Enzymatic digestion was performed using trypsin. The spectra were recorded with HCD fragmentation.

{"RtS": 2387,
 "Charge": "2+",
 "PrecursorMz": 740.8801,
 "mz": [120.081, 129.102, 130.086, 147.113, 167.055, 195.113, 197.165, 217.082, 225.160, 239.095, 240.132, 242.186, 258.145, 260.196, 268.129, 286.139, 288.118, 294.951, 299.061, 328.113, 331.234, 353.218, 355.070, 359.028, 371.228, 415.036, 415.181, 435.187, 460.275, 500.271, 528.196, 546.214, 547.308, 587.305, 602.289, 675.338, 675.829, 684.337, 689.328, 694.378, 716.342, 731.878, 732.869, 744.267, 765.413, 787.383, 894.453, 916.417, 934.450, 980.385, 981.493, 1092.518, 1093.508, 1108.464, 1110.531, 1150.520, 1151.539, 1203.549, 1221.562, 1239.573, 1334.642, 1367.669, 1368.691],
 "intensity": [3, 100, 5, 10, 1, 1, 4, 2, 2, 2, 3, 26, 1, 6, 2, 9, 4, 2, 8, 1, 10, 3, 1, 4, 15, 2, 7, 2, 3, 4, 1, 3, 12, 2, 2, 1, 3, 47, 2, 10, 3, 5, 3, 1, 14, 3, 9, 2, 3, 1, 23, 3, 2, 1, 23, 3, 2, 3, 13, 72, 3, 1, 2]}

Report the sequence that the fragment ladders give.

At charge 2+, a precursor m/z of 740.8801 gives a neutral mass of 1479.746 Da.

y ladder as read from the C-terminus, with water plus a proton (19.018) as the base:
y1 147.113: +128.095 = K
y2 260.196: +113.083 = L/I
y3 331.234: +71.038 = A
y4 460.275: +129.041 = E
y5 547.308: +87.033 = S
y6 694.378: +147.070 = F
y7 765.413: +71.035 = A
y8 894.453: +129.040 = E
y9 981.493: +87.040 = S
y10 1110.531: +129.038 = E
y11 1239.573: +129.042 = E
y12 1367.669: +128.096 = K
What is left from the last y ion to MH+: 113.08 = L/I

For the b series, read from the N-terminus and start from a proton (1.007):
b2 242.186: +241.179 = a gap that may be K + L/I (this step gives no order)
b3 371.228: +129.042 = E
b4 500.271: +129.043 = E
b5 587.305: +87.034 = S
b6 716.342: +129.037 = E
b7 787.383: +71.041 = A
b8 934.450: +147.067 = F
b10 1150.520: +216.070 = a gap that may be D + T, or E + S (this step gives no order)
b11 1221.562: +71.042 = A
b12 1334.642: +113.080 = L/I
From the final b ion to the full peptide (MH+, water subtracted): 128.10 = K

The match is IKEESEAFSEALK (calculated mass 1479.746 Da). Note that the steps do not separate L from I.

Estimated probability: 99%
Peak identities:
m/z 120.08: imm. F
m/z 129.10: y1-H2O
m/z 130.09: y1-NH3
m/z 147.11: y1
m/z 217.08: int ES
m/z 225.16: b2-NH3
m/z 240.13: int KE-H2O
m/z 242.19: b2
m/z 258.15: int KE
m/z 260.20: y2
m/z 288.12: int SEA
m/z 331.23: y3
m/z 353.22: b3-H2O
m/z 371.23: b3
m/z 435.19: int SEAF
m/z 460.28: y4
m/z 500.27: b4
m/z 547.31: y5
m/z 587.31: b5
m/z 675.34: y12-H2O++
m/z 675.83: y12-NH3++
m/z 684.34: y12++
m/z 694.38: y6
m/z 716.34: b6
m/z 731.88: parent-H2O++
m/z 765.41: y7
m/z 787.38: b7
m/z 894.45: y8
m/z 934.45: b8
m/z 981.49: y9
m/z 1092.52: y10-H2O
m/z 1093.51: y10-NH3
m/z 1110.53: y10
m/z 1150.52: b10
m/z 1203.55: b11-H2O
m/z 1221.56: b11
m/z 1239.57: y11
m/z 1334.64: b12
m/z 1367.67: y12